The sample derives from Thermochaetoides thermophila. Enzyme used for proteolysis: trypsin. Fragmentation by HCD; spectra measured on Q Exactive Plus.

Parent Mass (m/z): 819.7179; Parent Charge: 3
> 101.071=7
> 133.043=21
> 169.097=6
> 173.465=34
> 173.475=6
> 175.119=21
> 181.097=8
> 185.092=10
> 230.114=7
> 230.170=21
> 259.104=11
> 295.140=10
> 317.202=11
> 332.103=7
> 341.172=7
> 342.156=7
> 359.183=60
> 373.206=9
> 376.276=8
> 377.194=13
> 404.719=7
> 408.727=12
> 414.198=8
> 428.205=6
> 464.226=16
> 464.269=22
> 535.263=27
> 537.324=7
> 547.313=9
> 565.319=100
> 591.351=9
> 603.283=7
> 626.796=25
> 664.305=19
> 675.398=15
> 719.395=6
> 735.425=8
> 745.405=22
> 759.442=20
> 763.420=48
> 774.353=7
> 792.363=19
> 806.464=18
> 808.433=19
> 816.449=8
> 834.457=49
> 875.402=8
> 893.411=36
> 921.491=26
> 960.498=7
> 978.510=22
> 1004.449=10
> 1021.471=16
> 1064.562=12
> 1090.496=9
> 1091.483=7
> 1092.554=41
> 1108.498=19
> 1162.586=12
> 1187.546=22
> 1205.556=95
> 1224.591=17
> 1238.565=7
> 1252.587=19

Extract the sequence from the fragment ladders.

The neutral mass is 2456.132 Da for the 3+ precursor at m/z 819.7179.

The y ladder begins at 19.018 (water plus a proton) and is read from the C-terminus:
y1 175.119: +156.101 = R
y? 377.194: +202.075 = a gap that fits A + M, or D + S (order open)
y? 464.226: +87.032 = S
y? 535.263: +71.037 = A
y? 664.305: +129.042 = E
y? 792.363: +128.058 = Q
y? 893.411: +101.048 = T
y? 1021.471: +128.060 = Q
y? 1108.498: +87.027 = S
y? 1205.556: +97.058 = P
Going from the last y ion to the whole peptide (MH+): 1251.58 = a gap, not read here

b ions: N-terminus first, starting mass one proton (1.007):
b1 317.202: +316.195 = S with the terminal +229.16
b2 464.269: +147.067 = F
b3 565.319: +101.050 = T
b5 763.420: +198.101 = a gap that fits P + T (order open)
b6 834.457: +71.037 = A
b7 921.491: +87.034 = S
b8 978.510: +57.019 = G
b9 1092.554: +114.044 = N
b10 1252.587: +160.033 = C(+57.02)

What the steps support is [TMT6plex]-SFT[198.101]ASGNC[Carbamidomethyl]PSQTQEAS[202.075]R; they leave the rest open.

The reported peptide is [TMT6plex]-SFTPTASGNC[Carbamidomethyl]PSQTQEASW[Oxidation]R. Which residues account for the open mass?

- PT: calculated 198.100, observed 198.101
- W[Oxidation]: calculated 202.074, observed 202.075
Calculated mass 2456.123 Da; observed 2456.132 Da.

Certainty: strong
Fragment ions: 101.071 immonium Q; 133.043 immonium C(cam); 175.119 y1; 185.092 internal PS; 230.114 internal QT; 230.170 tag ion; 259.104 internal SGN; 317.202 b1; 332.103 internal GNC[Carbamidomethyl]; 359.183 y2-H2O; 377.194 y2; 414.198 internal PSQT; 464.226 y3; 464.269 b2; 535.263 y4; 537.324 a3; 547.313 b3-H2O; 565.319 b3; 603.283 y10++; 664.305 y5; 735.425 a5; 745.405 b5-H2O; 763.420 b5; 774.353 y6-H2O; 792.363 y6; 806.464 a6; 816.449 b6-H2O; 834.457 b6; 875.402 y7-H2O; 893.411 y7; 921.491 b7; 960.498 b8-H2O; 978.510 b8; 1004.449 y8-NH3; 1021.471 y8; 1064.562 a9; 1090.496 y9-H2O; 1091.483 y9-NH3; 1092.554 b9; 1108.498 y9; 1187.546 y10-H2O; 1205.556 y10; 1224.591 a10; 1252.587 b10